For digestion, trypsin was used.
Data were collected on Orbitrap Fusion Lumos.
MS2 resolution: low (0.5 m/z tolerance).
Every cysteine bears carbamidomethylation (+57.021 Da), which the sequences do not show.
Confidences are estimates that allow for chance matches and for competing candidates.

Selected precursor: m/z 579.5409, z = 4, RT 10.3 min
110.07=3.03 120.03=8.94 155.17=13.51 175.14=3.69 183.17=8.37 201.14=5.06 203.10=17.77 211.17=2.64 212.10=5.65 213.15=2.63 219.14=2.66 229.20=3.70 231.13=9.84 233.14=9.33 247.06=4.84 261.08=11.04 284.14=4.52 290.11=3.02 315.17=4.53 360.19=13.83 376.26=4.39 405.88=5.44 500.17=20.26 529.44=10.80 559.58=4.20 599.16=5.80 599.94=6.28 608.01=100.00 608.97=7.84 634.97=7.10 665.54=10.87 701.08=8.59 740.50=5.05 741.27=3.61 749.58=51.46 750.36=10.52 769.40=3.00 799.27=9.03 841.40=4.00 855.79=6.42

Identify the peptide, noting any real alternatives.
VMEVFLVPADPHCRPTQYR
P(correct): 99%

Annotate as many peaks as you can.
{"110.07": "imm H", "120.03": "imm F", "175.14": "y1", "203.10": "a2", "231.13": "b2", "284.14": "y4++", "360.19": "b3", "500.17": "y12+++", "599.94": "b11++", "608.01": "y9++", "665.54": "y10++", "701.08": "y11++", "749.58": "y12++", "799.27": "y13++"}

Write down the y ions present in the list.
y1, y4, y9, y10, y11, y12 and y13.